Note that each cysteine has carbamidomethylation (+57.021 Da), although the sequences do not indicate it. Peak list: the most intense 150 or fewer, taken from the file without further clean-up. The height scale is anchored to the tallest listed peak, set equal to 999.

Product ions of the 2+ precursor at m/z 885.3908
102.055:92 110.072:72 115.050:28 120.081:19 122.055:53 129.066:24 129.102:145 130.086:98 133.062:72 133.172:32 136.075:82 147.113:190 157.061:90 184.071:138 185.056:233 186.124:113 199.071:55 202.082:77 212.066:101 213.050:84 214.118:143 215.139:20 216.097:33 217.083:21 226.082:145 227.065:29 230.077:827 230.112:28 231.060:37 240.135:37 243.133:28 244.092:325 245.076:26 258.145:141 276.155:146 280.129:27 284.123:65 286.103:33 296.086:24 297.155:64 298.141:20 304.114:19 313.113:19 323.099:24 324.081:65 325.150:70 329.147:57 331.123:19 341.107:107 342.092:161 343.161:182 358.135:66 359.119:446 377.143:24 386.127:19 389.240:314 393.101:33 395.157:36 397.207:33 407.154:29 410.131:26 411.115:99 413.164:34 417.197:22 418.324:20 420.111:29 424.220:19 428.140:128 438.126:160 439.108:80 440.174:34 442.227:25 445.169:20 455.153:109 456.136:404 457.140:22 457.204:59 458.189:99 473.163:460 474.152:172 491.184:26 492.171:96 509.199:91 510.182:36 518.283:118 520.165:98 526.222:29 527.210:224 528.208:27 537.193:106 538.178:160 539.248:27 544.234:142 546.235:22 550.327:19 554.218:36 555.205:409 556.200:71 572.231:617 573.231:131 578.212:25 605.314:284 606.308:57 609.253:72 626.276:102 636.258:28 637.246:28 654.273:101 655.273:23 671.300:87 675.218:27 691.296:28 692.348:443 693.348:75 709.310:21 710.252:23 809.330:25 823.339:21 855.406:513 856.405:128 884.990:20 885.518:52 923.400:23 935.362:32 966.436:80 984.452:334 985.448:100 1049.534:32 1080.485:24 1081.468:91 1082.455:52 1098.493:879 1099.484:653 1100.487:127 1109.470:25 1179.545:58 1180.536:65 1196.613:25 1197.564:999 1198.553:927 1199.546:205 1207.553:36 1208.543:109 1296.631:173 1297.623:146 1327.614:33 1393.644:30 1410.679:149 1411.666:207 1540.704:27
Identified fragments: 102.055 (immonium E); 129.102 (y1-H2O); 130.086 (y1-NH3); 136.075 (immonium Y); 147.113 (y1); 186.124 (internal NV-CO); 199.071 (internal SE-H2O); 202.082 (a2); 212.066 (b2-H2O); 213.050 (b2-NH3); 214.118 (internal NV); 215.139 (internal EL-CO); 216.097 (internal NE-CO); 217.083 (internal SE); 226.082 (internal NE-H2O); 230.077 (b2); 243.133 (internal EL); 244.092 (internal NE); 258.145 (y2-H2O); 276.155 (y2); 286.103 (internal SSE-H2O); 304.114 (internal SSE); 325.150 (internal ENV-H2O); 331.123 (a3); 341.107 (b3-H2O); 342.092 (b3-NH3); 343.161 (internal ENV); 358.135 (internal NEN); 359.119 (b3); 389.240 (y3); 407.154 (internal NEY); 417.197 (internal SSEL); 442.227 (internal ENVV); 445.169 (a4); 455.153 (b4-H2O); 456.136 (b4-NH3); 457.140 (b4-NH3 isotope); 457.204 (internal NENV); 473.163 (b4); 518.283 (y4); 544.234 (a5); 554.218 (b5-H2O); 555.205 (b5-NH3); 572.231 (b5); 573.231 (b5 isotope); 605.314 (y5); 654.273 (b6-NH3); 655.273 (b6-NH3 isotope); 671.300 (b6); 692.348 (y6); 693.348 (y6 isotope); 855.406 (y7); 856.405 (y7 isotope); 966.436 (y8-H2O); 984.452 (y8); 985.448 (y8 isotope); 1080.485 (y9-H2O); 1081.468 (y9-NH3); 1098.493 (y9); 1179.545 (y10-H2O); 1180.536 (y10-NH3); 1197.564 (y10); 1296.631 (y11); 1393.644 (y12-NH3); 1410.679 (y12)
First choice: DNENVVNEYSSELEK with an M+1 precursor (prob. 0.90)
Calculated monoisotopic mass: 1767.7799 Da
Taxon: Homo sapiens
Observed mass: 1768.767 Da (M+1 peak)

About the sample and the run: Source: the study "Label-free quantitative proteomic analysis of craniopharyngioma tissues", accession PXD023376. Sample: Homo sapiens. Experimental condition: material: tumor tissue; clinical group: adamantinomatous craniopharyngioma. Protease: trypsin. Fragmentation: HCD; instrument: Q Exactive Plus.